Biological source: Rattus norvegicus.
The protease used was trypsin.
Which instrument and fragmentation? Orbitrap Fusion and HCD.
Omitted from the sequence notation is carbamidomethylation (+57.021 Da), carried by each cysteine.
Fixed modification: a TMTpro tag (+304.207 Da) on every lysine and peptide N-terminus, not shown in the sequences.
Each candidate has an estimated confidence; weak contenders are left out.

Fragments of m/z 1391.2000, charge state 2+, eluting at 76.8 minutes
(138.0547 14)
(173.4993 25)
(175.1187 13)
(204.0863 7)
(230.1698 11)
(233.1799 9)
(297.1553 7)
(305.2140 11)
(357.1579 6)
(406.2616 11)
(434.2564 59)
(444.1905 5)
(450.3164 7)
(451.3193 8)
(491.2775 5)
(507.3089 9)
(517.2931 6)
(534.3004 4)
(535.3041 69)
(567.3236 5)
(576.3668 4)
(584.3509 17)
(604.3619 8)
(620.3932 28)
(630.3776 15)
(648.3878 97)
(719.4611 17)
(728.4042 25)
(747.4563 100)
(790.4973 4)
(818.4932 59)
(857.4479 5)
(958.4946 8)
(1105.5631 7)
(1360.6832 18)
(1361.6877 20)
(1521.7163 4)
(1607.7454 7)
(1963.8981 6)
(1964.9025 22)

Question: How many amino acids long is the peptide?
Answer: Peptide length = 23 residues.

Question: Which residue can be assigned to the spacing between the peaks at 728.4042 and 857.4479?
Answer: The peaks are 129.0437 apart, matching glutamate (E) with residue mass 129.0426.

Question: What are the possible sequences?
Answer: ETLVAPMQSCPGTFTEGSPAQLR 0.99

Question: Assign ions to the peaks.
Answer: 175.1187 -> y1 | 584.3509 -> y5 | 728.4042 -> y7 | 857.4479 -> y8 | 958.4946 -> y9 | 1105.5631 -> y10 | 1360.6832 -> y13 | 1607.7454 -> y15 | 1963.8981 -> y18 | 434.2564 -> b1 | 535.3041 -> b2 | 648.3878 -> b3 | 747.4563 -> b4 | 818.4932 -> b5 | 567.3236 -> y5-17 | 517.2931 -> b2-18 | 630.3776 -> b3-18 | 406.2616 -> a1 | 507.3089 -> a2 | 620.3932 -> a3 | 719.4611 -> a4 | 790.4973 -> a5 | 297.1553 -> int(PAQ) | 357.1579 -> int(PMQ) | 444.1905 -> int(PMQS) | 305.2140 -> tag ion | 1361.6877 -> y13 13C